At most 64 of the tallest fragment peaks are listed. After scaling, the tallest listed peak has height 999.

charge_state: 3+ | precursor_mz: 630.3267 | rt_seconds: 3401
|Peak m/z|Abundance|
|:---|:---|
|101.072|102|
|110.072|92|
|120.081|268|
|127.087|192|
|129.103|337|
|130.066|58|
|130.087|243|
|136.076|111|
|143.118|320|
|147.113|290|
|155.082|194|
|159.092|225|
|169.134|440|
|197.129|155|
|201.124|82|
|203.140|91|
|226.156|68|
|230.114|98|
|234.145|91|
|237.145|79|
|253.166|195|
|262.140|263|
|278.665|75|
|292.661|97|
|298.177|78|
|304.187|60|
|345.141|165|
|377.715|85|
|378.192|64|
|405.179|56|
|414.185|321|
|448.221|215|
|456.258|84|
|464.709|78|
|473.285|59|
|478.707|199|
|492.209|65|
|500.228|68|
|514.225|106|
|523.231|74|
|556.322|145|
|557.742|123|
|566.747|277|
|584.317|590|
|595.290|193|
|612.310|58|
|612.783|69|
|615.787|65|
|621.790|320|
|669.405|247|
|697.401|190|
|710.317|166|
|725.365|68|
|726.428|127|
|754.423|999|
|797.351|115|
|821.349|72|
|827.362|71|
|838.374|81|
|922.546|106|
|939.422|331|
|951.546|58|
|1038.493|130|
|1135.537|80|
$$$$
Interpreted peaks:
y1: 147.113
y2: 262.140
y3: 448.221
y4: 595.290
y5: 710.317
y6: 838.374
y7: 939.422
y8: 1038.493
y9: 1135.537
b3: 456.258
b4: 584.317
b4++: 292.661
b5: 697.401
b6: 754.423
b6++: 377.715
y1-H2O: 129.103
y1-NH3: 130.087
y6-NH3: 821.349
a1: 143.118
a4: 556.322
a5: 669.405
a6: 726.428
internal-GP-CO: 127.087
internal-GP: 155.082
internal-PV-CO: 169.134
internal-PV: 197.129
internal-VT: 201.124
internal-TQ: 230.114
internal-PVT: 298.177
internal-TQD: 345.141
internal-TQDF: 492.209
Q immonium: 101.072
F immonium: 120.081
W immonium: 159.092
Potential peptides:
1) (cam)-LREQLGPVTQDFWDK (prob. 60%)
2) LRE(cam)QLGPVTQDFWDK (prob. 10%)
3) something else (prob. 30%)
Precursor neutral mass: 1887.958 Da

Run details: Species: Equus caballus. Sample conditions: material: synovial fluid; extract: ProteoMiner depleted. The protease used was trypsin. Analysis was carried out on Q Exactive.